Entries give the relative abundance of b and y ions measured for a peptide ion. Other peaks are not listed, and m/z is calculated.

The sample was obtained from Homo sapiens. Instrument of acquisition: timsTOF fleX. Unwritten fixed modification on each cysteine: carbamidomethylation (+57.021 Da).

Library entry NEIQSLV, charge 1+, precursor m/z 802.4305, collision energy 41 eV
357.177 : 100 (b_3)
685.352 : 86 (b_6)
485.235 : 78 (b_4)
446.261 : 73 (y_4)
559.345 : 72 (y_5)
572.267 : 58 (b_5)

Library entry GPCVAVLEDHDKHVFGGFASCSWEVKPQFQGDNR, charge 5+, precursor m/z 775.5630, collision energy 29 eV
545.275 : 100 (y_9^2+)
795.887 : 90 (y_13^2+)
659.331 : 86 (y_11^2+)
461.210 : 75 (y_4)
594.810 : 75 (y_10^2+)
584.286 : 70 (b_6)
485.218 : 68 (b_5)
752.371 : 63 (y_12^2+)
1056.981 : 62 (y_18^2+)
961.449 : 59 (y_8)
1089.544 : 30 (y_9)
589.269 : 18 (y_5)

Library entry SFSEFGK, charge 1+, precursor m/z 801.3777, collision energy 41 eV
567.277 : 100 (y_5)
598.251 : 45 (b_5)
351.203 : 36 (y_3)
322.140 : 33 (b_3)
451.182 : 30 (b_4)
655.272 : 25 (b_6)
235.108 : 24 (b_2)
480.245 : 20 (y_4)
714.346 : 13 (y_6)

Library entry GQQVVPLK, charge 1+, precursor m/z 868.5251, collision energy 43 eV
357.250 : 100 (y_3)
512.283 : 32 (b_5)
683.445 : 28 (y_6)
722.420 : 27 (b_7)
413.214 : 25 (b_4)
314.146 : 17 (b_3)

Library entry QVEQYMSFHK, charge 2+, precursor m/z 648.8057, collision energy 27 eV
357.177 : 100 (b_3)
648.299 : 73 (b_5)
649.313 : 66 (y_5)
1168.546 : 37 (y_9)
940.435 : 36 (y_7)
779.339 : 27 (b_6)

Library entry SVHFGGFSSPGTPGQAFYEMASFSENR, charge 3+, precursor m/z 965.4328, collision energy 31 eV
726.317 : 100 (y_12^2+)
505.237 : 86 (y_4)
757.855 : 83 (b_16^2+)
867.383 : 79 (y_15^2+)
1195.531 : 79 (b_23^2+)
994.944 : 77 (y_18^2+)
912.921 : 72 (b_18^2+)
732.346 : 71 (b_7)
581.270 : 67 (b_12^2+)
810.374 : 65 (y_7)
652.305 : 54 (y_5)
289.162 : 51 (y_2)
1070.457 : 50 (y_9)
418.204 : 49 (y_3)
977.442 : 48 (b_19^2+)
1233.521 : 44 (y_10)
739.337 : 43 (y_6)
1038.460 : 43 (y_19^2+)
1161.532 : 42 (b_12)
906.410 : 41 (b_9)
690.798 : 37 (y_11^2+)
1303.568 : 35 (b_25^2+)
941.415 : 27 (y_8)
617.264 : 23 (y_10^2+)
585.278 : 18 (b_6)

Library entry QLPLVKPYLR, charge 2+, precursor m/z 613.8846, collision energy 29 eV
985.619 : 100 (y_8)
548.319 : 90 (y_4)
339.203 : 75 (b_3)
676.414 : 65 (y_5)
551.355 : 45 (b_5)
776.503 : 40 (b_7)
888.567 : 30 (y_7)
775.482 : 28 (y_6)
679.450 : 17 (b_6)

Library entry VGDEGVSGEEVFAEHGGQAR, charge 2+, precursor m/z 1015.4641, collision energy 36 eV
374.215 : 100 (y_3)
625.316 : 37 (y_6)
1405.612 : 31 (b_14)
1071.533 : 21 (y_10)
1200.576 : 10 (y_11)

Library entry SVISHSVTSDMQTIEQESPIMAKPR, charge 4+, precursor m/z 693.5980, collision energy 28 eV
750.398 : 100 (y_13^2+)
643.332 : 77 (y_11^2+)
572.769 : 68 (b_11^2+)
507.249 : 59 (b_10^2+)
272.172 : 58 (y_2)
814.427 : 57 (y_14^2+)
1013.490 : 54 (b_10)
450.260 : 51 (y_8^2+)
687.322 : 51 (b_13^2+)
387.224 : 44 (b_4)
578.811 : 38 (y_10^2+)
898.463 : 38 (b_9)
743.864 : 36 (b_14^2+)
699.874 : 35 (y_12^2+)
406.744 : 35 (y_7^2+)
812.481 : 35 (y_7)
1124.551 : 31 (y_20^2+)
514.781 : 30 (y_9^2+)
1081.035 : 30 (y_19^2+)
811.431 : 29 (b_8)
937.461 : 29 (y_16^2+)
400.267 : 28 (y_3)
471.304 : 26 (y_4)
899.513 : 26 (y_8)
636.798 : 24 (b_12^2+)
710.383 : 24 (b_7)
715.428 : 21 (y_6)
602.344 : 18 (y_5)
1028.556 : 17 (y_9)
1272.589 : 12 (b_12)
611.315 : 8 (b_6)
1144.530 : 4 (b_11)

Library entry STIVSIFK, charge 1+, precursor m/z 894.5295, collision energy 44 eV
407.265 : 100 (y_3)
302.171 : 68 (b_3)
401.239 : 65 (b_4)
494.297 : 52 (y_4)
488.271 : 42 (b_5)
593.366 : 41 (y_5)
601.356 : 35 (b_6)
807.497 : 30 (y_7)
748.424 : 6 (b_7)

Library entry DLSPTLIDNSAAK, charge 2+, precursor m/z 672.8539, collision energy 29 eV
1029.557 : 100 (y_10)
718.373 : 69 (y_7)
1116.589 : 59 (y_11)
316.150 : 49 (b_3)
514.251 : 46 (b_5)
740.419 : 37 (b_7)
605.289 : 36 (y_6)
831.457 : 36 (y_8)
932.505 : 29 (y_9)
627.335 : 28 (b_6)
490.262 : 22 (y_5)
1056.521 : 18 (b_10)

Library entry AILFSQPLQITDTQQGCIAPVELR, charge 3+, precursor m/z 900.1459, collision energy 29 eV
571.803 : 100 (y_10^2+)
298.213 : 53 (b_3)
1020.033 : 44 (y_18^2+)
613.367 : 40 (y_5)
479.263 : 38 (y_8^2+)
1084.062 : 28 (y_19^2+)
684.404 : 27 (y_6)
660.372 : 25 (b_6)
1212.699 : 24 (b_11)
1201.113 : 19 (y_21^2+)
1014.540 : 17 (y_9)
1142.599 : 12 (y_10)

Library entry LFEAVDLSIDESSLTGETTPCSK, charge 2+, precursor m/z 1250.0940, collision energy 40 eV
693.324 : 100 (y_6)
788.419 : 64 (b_7)
988.535 : 28 (b_9)
980.435 : 25 (y_9)
491.228 : 22 (y_4)
1406.669 : 10 (b_13)